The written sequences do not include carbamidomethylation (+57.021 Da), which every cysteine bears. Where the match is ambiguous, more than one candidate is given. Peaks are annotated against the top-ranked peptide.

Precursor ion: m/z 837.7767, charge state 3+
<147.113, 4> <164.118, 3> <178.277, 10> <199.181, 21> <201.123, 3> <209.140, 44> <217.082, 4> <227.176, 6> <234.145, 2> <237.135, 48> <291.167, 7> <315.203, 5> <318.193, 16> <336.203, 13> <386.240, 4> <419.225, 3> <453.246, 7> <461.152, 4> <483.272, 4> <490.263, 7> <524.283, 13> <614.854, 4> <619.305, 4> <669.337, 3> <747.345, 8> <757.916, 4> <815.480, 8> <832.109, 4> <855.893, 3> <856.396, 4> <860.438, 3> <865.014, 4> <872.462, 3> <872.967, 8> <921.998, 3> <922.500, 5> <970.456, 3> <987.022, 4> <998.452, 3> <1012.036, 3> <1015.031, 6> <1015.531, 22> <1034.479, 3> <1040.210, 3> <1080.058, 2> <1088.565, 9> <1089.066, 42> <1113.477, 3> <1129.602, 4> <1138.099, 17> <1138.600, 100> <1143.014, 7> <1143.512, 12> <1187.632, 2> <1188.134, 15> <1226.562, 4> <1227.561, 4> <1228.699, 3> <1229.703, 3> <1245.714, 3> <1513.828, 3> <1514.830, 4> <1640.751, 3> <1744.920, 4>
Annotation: y1 +K (147.113) | y2 +S (234.145) | y3 +G (291.167) | y4 +Q (419.225) | y5 +A (490.263) | y6 +E (619.305) | y11 (1228.699) | y11 2+ (614.854) | y14 +GLD (1513.828) | y16 2+ +TE (872.462) | y17 2+ +V (921.998) | y19 2+ +GE (1015.031) | y20 2+ +F (1088.565) | y21 2+ +V (1138.099) | y22 2+ +V (1187.632) | b2 +HV (237.135) | b3 +V (336.203) | b4 +F (483.272) | b6 +GE (669.337) | y20-NH3 2+ (1080.058) | b3-H2O (318.193) | a2 (209.140) | prec-NH3 3+ (832.109) | y17 2+ isotope (922.500) | y11 isotope (1229.703) | y14 isotope (1514.830)
Top candidate: HVVFGEVTEGLDVLRQIEAQGSK
Confidence: 99%
Modifications: none; Chemical formula: C110H179N31O36; Calculated mass: 2510.3129 Da; Explained intensity: 38%; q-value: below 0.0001; Stretches of unproven order: G5-E6, T8-E9, G10-D12, V13-I17

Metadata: Organisms in this study: Homo sapiens and Mus musculus. Sample details: genotype: JMJD5 catalytically dead mutant. Proteins were proteolysed with trypsin. Peptides were fragmented with HCD and the spectra were recorded on Orbitrap Fusion Lumos.